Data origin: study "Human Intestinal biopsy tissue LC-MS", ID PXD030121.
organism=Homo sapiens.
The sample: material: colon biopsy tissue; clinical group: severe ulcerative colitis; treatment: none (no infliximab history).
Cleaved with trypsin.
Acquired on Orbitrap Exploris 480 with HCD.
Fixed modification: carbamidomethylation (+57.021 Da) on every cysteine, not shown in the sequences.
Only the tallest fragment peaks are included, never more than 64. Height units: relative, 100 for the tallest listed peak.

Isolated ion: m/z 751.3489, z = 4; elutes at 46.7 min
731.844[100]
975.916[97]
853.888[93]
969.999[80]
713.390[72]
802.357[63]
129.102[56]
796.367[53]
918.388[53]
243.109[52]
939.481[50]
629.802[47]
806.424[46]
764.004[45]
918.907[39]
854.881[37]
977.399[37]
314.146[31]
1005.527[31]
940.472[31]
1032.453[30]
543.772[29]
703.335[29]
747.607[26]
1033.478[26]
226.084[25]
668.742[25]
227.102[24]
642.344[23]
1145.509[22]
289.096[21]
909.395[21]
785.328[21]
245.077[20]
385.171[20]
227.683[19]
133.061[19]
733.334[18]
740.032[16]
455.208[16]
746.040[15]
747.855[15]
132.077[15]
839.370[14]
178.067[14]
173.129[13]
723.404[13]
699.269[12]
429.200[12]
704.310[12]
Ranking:
1. SLKPSEAPELDEDEGFGDWSQRPEQR | 90%
Mods: none; Theoretical neutral mass: 3001.3690 Da; Error: -0.8 ppm; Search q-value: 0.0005; From protein: Lymphocyte-specific protein 1 (LSP1, P33241); Taxon: Homo sapiens
Peaks accounted for: 173.129 (a_2+), 227.102 (internal-PE), 245.077 (internal-DE), 385.171 (internal-PSEA), 543.772 (y_8++), 629.802 (y_10++), 642.344 (b_6+), 703.335 (y_11++), 713.390 (b_7+), 731.844 (y_12++), 764.004 (y_19+++), 796.367 (y_13++), 853.888 (y_14++), 909.395 (y_15-H2O++), 918.388 (y_15++), 939.481 (b_9+), 975.916 (y_16++), 1032.453 (y_17++), 1145.509 (y_19++)